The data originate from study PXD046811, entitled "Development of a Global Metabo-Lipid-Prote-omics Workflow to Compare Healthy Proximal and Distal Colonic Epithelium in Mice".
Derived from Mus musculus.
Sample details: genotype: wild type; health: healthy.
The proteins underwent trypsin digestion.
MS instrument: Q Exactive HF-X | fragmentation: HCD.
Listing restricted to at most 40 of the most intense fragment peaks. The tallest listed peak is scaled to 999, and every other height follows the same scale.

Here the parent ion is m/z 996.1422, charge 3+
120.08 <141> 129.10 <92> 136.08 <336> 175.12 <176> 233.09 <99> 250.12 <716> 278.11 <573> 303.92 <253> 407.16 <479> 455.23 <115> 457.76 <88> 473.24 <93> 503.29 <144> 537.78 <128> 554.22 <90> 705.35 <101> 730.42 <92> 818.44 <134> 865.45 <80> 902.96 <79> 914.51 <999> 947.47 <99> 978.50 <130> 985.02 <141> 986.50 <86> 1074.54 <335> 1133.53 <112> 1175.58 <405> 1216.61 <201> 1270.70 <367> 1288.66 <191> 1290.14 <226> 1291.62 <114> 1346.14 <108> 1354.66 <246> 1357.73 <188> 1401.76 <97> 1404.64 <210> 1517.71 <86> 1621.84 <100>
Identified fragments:
  175.12 y1
  730.42 y7
  914.51 y9
  457.76 y9++
  1074.54 y10
  537.78 y10++
  1175.58 y11
  1288.66 y12
  1401.76 y13
  1621.84 y15
  120.08 immonium F
  136.08 immonium Y
Assignment: GWEFM[Oxidation]WNERLGYILTC[Carbamidomethyl]PSNLGTGLR
Estimated probability: 0.90
PTMs: oxidation on M5 and carbamidomethylation on C16; Chemical formula: C134H200N36O38S2; Error: -7.3 ppm; Matched intensity: 37%; Bonds covered: 8 of 24; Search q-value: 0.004